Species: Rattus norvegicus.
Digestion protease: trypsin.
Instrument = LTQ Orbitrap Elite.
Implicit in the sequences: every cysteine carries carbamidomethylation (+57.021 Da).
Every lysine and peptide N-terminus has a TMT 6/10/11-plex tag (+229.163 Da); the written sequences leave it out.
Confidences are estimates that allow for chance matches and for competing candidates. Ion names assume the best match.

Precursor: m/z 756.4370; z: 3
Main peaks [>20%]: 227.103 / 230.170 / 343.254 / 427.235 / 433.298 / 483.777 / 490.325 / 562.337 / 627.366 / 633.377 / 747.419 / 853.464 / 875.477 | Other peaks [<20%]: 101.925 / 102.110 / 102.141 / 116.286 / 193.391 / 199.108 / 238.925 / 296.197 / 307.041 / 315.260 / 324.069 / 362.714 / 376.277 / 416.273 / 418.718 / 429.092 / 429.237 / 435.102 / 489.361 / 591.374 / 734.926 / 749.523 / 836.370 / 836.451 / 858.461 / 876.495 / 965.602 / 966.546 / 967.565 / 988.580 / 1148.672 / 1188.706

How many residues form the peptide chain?
17 residues in total.

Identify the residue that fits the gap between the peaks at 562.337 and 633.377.
Taking the difference yields 71.040, in agreement with alanine (A), residue mass 71.037.

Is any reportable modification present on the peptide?
The answer is no.

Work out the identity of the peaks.
376.277: y1+ +K
433.298: y2+ +G
562.337: y3+ +E
633.377: y4+ +A
747.419: y5+ +N
875.477: y6+ +Q
416.273: b2+ +VS
627.366: b4+ +PN
853.464: b6+ +PE
966.546: b7+ +L
858.461: y6-NH3+
429.237: y6-H2O++
199.108: int PE-CO
227.103: int PE
230.170: intact tag

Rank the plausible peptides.
VSPNPELLSLLQNAEGK, 99%

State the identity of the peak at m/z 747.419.
The peak at m/z 747.419 is y5+: the last 5 residues (NAEGK), charge 1+.

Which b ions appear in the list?
b2, b4, b6 and b7.

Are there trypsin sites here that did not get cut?
Missed sites: 0.